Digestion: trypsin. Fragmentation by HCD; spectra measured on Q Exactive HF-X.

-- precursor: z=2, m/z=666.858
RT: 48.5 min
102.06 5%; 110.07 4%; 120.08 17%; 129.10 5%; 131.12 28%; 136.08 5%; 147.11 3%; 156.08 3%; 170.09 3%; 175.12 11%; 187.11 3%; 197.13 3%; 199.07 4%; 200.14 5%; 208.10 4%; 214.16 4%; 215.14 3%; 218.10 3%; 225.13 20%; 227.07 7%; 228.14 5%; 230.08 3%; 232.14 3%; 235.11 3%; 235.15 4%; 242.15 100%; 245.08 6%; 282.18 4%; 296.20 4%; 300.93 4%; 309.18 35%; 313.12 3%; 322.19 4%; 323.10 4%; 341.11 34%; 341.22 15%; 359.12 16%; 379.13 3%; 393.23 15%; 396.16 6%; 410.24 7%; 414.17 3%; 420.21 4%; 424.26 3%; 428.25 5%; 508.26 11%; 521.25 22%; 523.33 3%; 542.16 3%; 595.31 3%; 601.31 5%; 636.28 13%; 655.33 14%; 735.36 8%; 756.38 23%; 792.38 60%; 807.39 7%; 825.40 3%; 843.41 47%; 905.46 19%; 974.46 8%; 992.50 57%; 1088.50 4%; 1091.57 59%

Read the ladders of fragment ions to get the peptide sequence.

A neutral mass of 1331.701 Da follows from the precursor at m/z 666.858 with charge 2+.

y ions, from the C-terminus, starting at water plus a proton (19.018):
y1 175.12: +156.10 = R
y2 232.14: +57.02 = G
y4 420.21: +188.07 = possibly G + M, or S + T
y5 521.25: +101.04 = T
y6 636.28: +115.03 = D
y7 735.36: +99.08 = V
y8 792.38: +57.02 = G
y9 905.46: +113.08 = L/I
y10 992.50: +87.04 = S
y11 1091.57: +99.07 = V
From the last y ion up to MH+: 241.14 = possibly L/I + Q

The b ladder begins at 1.007 (a proton) and is read from the N-terminus:
b2 242.15: +241.14 = possibly L/I + Q
b3 341.22: +99.07 = V
b4 428.25: +87.03 = S

Sequence with mass gaps: {241.14}VSLGVDT{188.07}GR. Any L could be I.

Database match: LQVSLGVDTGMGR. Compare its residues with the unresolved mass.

241.14: LQ, 241.143 by calculation
188.07: GM, 188.062 by calculation
Calculated mass 1331.687 Da; observed 1331.701 Da.

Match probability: 0.99
What each peak is:
* 175.12 = y1
* 232.14 = y2
* 420.21 = y4
* 521.25 = y5
* 636.28 = y6
* 735.36 = y7
* 792.38 = y8
* 905.46 = y9
* 992.50 = y10
* 1091.57 = y11
* 242.15 = b2
* 341.22 = b3
* 428.25 = b4
* 601.31 = y12-H2O^2+
* 225.13 = b2-NH3
* 410.24 = b4-H2O
* 523.33 = b5-H2O
* 214.16 = a2
* 187.11 = internal VS
* 200.14 = internal QV-CO
* 228.14 = internal QV